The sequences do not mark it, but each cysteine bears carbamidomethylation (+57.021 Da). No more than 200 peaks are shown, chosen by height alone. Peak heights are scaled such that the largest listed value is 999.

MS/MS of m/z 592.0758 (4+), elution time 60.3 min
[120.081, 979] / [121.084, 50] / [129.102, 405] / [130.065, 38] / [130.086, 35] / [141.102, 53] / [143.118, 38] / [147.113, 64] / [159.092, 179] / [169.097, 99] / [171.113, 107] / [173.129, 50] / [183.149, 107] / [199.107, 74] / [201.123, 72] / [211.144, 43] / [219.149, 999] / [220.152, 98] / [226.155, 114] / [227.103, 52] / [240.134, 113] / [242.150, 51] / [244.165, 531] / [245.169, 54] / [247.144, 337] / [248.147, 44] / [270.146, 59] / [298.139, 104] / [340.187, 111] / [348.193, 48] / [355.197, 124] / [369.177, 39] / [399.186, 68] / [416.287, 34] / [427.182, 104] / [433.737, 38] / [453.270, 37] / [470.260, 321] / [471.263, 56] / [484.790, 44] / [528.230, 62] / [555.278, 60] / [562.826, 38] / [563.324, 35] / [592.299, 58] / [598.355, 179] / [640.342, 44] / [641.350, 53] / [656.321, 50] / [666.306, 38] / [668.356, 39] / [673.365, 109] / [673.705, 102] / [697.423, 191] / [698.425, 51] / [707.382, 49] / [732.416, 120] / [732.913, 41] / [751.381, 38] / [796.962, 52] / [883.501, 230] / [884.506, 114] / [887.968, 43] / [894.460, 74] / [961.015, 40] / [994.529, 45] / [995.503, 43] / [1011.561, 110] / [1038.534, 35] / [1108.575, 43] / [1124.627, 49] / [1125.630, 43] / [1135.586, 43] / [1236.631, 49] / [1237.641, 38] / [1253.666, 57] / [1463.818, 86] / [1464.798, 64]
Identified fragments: y1 +K 147.113 | y2 +P 244.165 | y4 +PE 470.260 | y5 +K 598.355 | y6 +V 697.423 | y7 +W 883.501 | y8 +Q 1011.561 | y9++ +I 562.826 | y12 +PIE 1463.818 | y12++ 732.416 | y16++ 961.015 | y17+++ +P 673.365 | b2 +FV 247.144 | b3 +T 348.193 | y1-H2O 129.102 | y1-NH3 130.086 | y2-H2O 226.155 | y3-H2O 355.197 | y7-NH3++ 433.737 | y8-NH3 994.529 | a2 219.149 | internal PA-CO 141.102 | internal PA 169.097 | internal TP-CO 171.113 | internal VT-CO 173.129 | internal PI-CO 183.149 | internal TP 199.107 | internal VT 201.123 | internal PI 211.144 | internal PE 227.103 | internal IQ 242.150 | internal TPA 270.146 | internal PAE 298.139 | internal PIE 340.187 | internal TPAE 399.186 | internal PAEE 427.182 | internal PIEI 453.270 | internal PAEEK 555.278 | imm. F 120.081 | imm. W 159.092 | imm. F iso1 121.084 | a2 iso1 220.152 | y2 iso1 245.169 | b2 iso1 248.147 | y4 iso1 471.263 | y9++ iso1 563.324 | y17+++ iso1 673.705 | y6 iso1 698.425 | y12++ iso1 732.913 | y7 iso1 884.506
First choice: FVTPAEEKPIEIQWVKPEPK
Confidence in the match: near certain
PTMs: none | Elemental formula: C112H173N25O31 | Monoisotopic mass: 2364.2729 Da | Precursor mass error: +0.5 ppm | Explained intensity: 84% | Protein match: Ribosome biogenesis protein BRX1 homolog (BRIX1, Q8TDN6) | Residues: 307-326 | Precursor neutral mass: 2364.274 Da

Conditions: The sample material stems from Homo sapiens. Experimental condition: clinical group: histologically normal; time: adult; material: B cells; extract: basic reversed-phase peptide fractionation; method: basic reversed-phase fractionation, LTQ Orbitrap Elite; fraction: 17. Fragmentation type: HCD.